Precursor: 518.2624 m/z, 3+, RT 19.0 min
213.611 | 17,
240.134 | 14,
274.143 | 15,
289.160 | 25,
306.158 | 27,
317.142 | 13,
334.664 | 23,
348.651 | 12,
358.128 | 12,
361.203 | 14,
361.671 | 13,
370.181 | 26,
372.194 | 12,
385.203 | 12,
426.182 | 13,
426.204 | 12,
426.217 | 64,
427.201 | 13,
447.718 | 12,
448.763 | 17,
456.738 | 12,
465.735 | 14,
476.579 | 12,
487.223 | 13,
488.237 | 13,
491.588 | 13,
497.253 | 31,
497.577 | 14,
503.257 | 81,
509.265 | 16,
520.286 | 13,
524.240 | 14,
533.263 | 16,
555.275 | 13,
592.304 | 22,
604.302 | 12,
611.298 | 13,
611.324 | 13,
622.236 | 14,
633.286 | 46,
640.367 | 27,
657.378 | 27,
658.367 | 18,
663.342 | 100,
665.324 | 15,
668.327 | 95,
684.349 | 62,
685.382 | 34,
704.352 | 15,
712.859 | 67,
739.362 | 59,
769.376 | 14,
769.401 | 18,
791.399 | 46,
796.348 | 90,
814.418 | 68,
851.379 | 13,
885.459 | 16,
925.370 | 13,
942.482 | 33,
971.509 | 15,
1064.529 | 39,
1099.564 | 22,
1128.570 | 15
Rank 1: (+57.02)-AGFRPVEAGGQHGGR
Match probability: 75%
Measured neutral mass: 1551.765 Da
Matched peaks:
213.611 | 17 <y4(2+)>,
240.134 | 14 <unassigned>,
274.143 | 15 <unassigned>,
289.160 | 25 <y3>,
306.158 | 27 <y6(2+)>,
317.142 | 13 <unassigned>,
334.664 | 23 <y7(2+)>,
348.651 | 12 <unassigned>,
358.128 | 12 <unassigned>,
361.203 | 14 <unassigned>,
361.671 | 13 <y8-17(2+)>,
370.181 | 26 <y8(2+)>,
372.194 | 12 <unassigned>,
385.203 | 12 <unassigned>,
426.182 | 13 <unassigned>,
426.204 | 12 <unassigned>,
426.217 | 64 <y4>,
427.201 | 13 <unassigned>,
447.718 | 12 <unassigned>,
448.763 | 17 <unassigned>,
456.738 | 12 <unassigned>,
465.735 | 14 <unassigned>,
476.579 | 12 <unassigned>,
487.223 | 13 <unassigned>,
488.237 | 13 <unassigned>,
491.588 | 13 <unassigned>,
497.253 | 31 <unassigned>,
497.577 | 14 <unassigned>,
503.257 | 81 <unassigned>,
509.265 | 16 <unassigned>,
520.286 | 13 <unassigned>,
524.240 | 14 <unassigned>,
533.263 | 16 <unassigned>,
555.275 | 13 <b11-18(2+)>,
592.304 | 22 <unassigned>,
604.302 | 12 <unassigned>,
611.298 | 13 <y6>,
611.324 | 13 <unassigned>,
622.236 | 14 <unassigned>,
633.286 | 46 <unassigned>,
640.367 | 27 <unassigned>,
657.378 | 27 <a6>,
658.367 | 18 <unassigned>,
663.342 | 100 <unassigned>,
665.324 | 15 <unassigned>,
668.327 | 95 <y7>,
684.349 | 62 <y13(2+)>,
685.382 | 34 <b6>,
704.352 | 15 <y14-17(2+)>,
712.859 | 67 <y14(2+)>,
739.362 | 59 <y8>,
769.376 | 14 <unassigned>,
769.401 | 18 <unassigned>,
791.399 | 46 <unassigned>,
796.348 | 90 <unassigned>,
814.418 | 68 <b7>,
851.379 | 13 <y9-17>,
885.459 | 16 <b8>,
925.370 | 13 <unassigned>,
942.482 | 33 <b9>,
971.509 | 15 <unassigned>,
1064.529 | 39 <y11>,
1099.564 | 22 <unassigned>,
1128.570 | 15 <unassigned>

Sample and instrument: Material from Homo sapiens was analysed. Digestion was done with trypsin.